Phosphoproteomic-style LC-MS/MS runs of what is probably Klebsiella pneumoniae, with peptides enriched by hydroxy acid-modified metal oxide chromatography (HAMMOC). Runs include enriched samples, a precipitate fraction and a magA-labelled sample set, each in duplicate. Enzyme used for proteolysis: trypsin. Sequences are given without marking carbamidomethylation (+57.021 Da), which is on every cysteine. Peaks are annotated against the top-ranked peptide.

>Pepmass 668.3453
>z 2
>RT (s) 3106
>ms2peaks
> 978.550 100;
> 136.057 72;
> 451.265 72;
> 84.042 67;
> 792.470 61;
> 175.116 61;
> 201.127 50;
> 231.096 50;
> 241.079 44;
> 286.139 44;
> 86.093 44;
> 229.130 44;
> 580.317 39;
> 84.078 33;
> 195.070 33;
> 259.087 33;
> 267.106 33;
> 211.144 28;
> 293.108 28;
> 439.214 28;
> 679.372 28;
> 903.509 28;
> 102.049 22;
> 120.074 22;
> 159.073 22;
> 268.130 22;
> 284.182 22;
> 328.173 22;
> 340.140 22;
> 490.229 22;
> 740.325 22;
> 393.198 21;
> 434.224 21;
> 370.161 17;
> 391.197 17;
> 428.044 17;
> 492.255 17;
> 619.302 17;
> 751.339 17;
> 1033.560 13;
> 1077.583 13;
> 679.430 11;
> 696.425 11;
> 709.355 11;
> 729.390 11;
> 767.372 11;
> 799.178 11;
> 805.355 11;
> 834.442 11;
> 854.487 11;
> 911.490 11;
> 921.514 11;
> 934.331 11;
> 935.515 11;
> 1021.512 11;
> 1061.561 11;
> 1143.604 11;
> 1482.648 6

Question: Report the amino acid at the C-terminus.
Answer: R, that is, arginine.

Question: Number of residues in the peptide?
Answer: 11 residues long.

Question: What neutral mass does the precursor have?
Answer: Result 1334.676 Da; calc: (m/z − 1.00728) × 2.

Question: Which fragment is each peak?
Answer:
- 175.116: y1 +R
- 451.265: y3 +YL
- 580.317: y4 +E
- 679.372: y5 +V
- 792.470: y6 +L
- 921.514: y7 +E
- 978.550: y8 +G
- 1077.583: y9 +V
- 259.087: b2 +EE
- 434.224: y3-NH3
- 903.509: y7-H2O
- 241.079: b2-H2O
- 340.140: b3-H2O
- 231.096: a2
- 268.130: internal EVG-H2O
- 286.139: internal EVG
- 84.042: imm. E-H2O

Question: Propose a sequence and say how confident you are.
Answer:
1. EEVGELVEYLR - 0.99

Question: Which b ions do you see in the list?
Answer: b2.

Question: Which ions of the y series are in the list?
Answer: y1, y3, y4, y5, y6, y7, y8 and y9.

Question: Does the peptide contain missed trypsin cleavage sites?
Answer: No missed sites.

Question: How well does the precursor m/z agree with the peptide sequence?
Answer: Theoretical m/z 668.3432; mass error +3.2 ppm.